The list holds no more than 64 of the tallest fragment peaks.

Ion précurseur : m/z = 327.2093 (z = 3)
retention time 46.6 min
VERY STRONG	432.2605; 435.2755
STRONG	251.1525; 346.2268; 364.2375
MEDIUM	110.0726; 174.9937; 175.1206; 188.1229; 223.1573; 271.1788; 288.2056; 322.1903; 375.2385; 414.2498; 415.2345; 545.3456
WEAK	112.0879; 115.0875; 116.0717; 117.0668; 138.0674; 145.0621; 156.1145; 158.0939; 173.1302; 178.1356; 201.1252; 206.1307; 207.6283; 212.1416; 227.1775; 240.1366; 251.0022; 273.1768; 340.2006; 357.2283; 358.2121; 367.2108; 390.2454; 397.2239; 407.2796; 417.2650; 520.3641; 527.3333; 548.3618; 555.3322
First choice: HLLALGSLR
Probability correct: 99%
PTMs: none; Formula: C44H78N14O11; Error: +8.8 ppm; Order not shown by the fragments: H1-L2
Annotated peaks:
- y1, 175.1206
- y2, 288.2056
- y3, 375.2385
- y3^2+, 188.1229
- y4, 432.2605
- y5, 545.3456
- y5^2+, 273.1768
- y6^3+, 206.1307
- b2, 251.1525
- b3, 364.2375
- b4, 435.2755
- b5, 548.3618
- y1-NH3, 158.0939
- y2-NH3, 271.1788
- y3-H2O, 357.2283
- y3-NH3, 358.2121
- y4-H2O, 414.2498
- y4-NH3, 415.2345
- y4-H2O^2+, 207.6283
- y5-H2O, 527.3333
- b3-H2O, 346.2268
- b4-H2O, 417.2650
- a2, 223.1573
- a4, 407.2796
- a5, 520.3641
- internal GS-CO, 117.0668
- internal GS, 145.0621
- internal SL-CO, 173.1302
- internal SL, 201.1252
- internal LL, 227.1775
- H immonium, 110.0726
- R-NH3 immonium, 112.0879

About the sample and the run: This one is from Homo sapiens. Digestion of the proteins employed trypsin. Fragment ions were generated by HCD.